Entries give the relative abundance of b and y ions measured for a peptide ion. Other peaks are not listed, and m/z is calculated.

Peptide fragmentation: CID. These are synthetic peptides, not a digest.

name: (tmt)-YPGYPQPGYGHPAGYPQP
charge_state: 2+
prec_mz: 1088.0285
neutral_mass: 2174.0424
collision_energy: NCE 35
peak_mz: [341.1819,393.2336,504.2453,547.3077,710.3711,723.8538,729.3566,733.3466,772.3802,807.8987,836.4095,866.4155,891.9153,917.9412,923.4370,935.4824,966.4675,1030.4968,1032.5352,1143.5217,1240.5746,1252.6200,1309.6415,1446.7003,1465.6859,1614.7903,1628.7493,1671.8118,1782.8235,1834.8750]
intensity: [6,13,2,4,24,17,19,1,4,16,18,2,8,80,4,27,5,100,2,1,18,8,7,42,16,3,1,2,16,16]
ion: ["y(3)","b(1)","y(4)","b(3)","b(4)","b(11)(2+)","y(7)","y(14)(2+)","b(12)(2+)","b(13)(2+)","b(14)(2+)","y(8)","y(17)(2+)","b(15)(2+)","y(9)","b(6)","b(16)(2+)","b(17)(2+)","b(7)","y(11)","y(12)","b(9)","b(10)","b(11)","y(14)","b(13)","y(15)","b(14)","y(17)","b(15)"]

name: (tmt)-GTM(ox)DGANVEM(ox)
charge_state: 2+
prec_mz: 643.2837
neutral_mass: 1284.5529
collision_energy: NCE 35
peak_mz: [295.0958,388.2393,394.1642,508.2072,535.2748,579.2443,636.2657,650.3017,707.3232,751.2927,778.3603,892.4032,991.4716,1120.5142]
intensity: [37,1,15,19,6,39,4,3,4,5,28,25,100,63]
ion: ["y(2)","b(2)","y(3)","y(4)","b(3)","y(5)","y(6)","b(4)","b(5)","y(7)","b(6)","b(7)","b(8)","b(9)"]

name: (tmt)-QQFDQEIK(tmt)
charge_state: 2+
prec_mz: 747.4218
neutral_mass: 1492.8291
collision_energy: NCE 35
peak_mz: [358.2288,376.2757,486.2874,489.3598,618.4024,633.3558,748.3827,861.4879,876.4413,1005.4839,1008.5563,1118.5680,1136.6149]
intensity: [53,89,55,96,26,47,2,41,29,100,51,83,67]
ion: ["b(1)","y(1)","b(2)","y(2)","y(3)","b(3)","b(4)","y(5)","b(5)","b(6)","y(6)","b(7)","y(7)"]

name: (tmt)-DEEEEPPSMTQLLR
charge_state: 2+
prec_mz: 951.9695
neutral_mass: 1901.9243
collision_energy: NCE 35
peak_mz: [345.1971,474.2397,529.3456,603.2823,630.3933,732.3250,761.4338,848.4658,861.3676,945.5186,958.4203,1042.5714,1142.5051,1171.6140,1273.5455,1300.6566,1374.5933,1429.6991,1502.6519,1558.7417,1615.7358,1728.8199]
intensity: [7,10,1,15,2,31,2,3,84,2,2,100,2,14,2,9,1,6,1,4,3,4]
ion: ["b(1)","b(2)","y(4)","b(3)","y(5)","b(4)","y(6)","y(7)","b(5)","y(8)","b(6)","y(9)","b(8)","y(10)","b(9)","y(11)","b(10)","y(12)","b(11)","y(13)","b(12)","b(13)"]

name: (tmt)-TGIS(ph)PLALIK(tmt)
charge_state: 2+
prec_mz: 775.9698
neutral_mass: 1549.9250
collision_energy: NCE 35
peak_mz: [331.2179,376.2757,388.2393,489.3598,501.3234,602.4438,668.3218,673.4810,786.5651,878.4586,883.6178,949.4957,1050.6162,1062.5798,1175.6638,1220.7217]
intensity: [3,16,3,9,8,13,5,11,1,5,100,7,3,4,8,2]
ion: ["b(1)","y(1)","b(2)","y(2)","b(3)","y(3)","b(4)","y(4)","y(5)","b(6)","y(6)","b(7)","y(7)","b(8)","b(9)","y(9)"]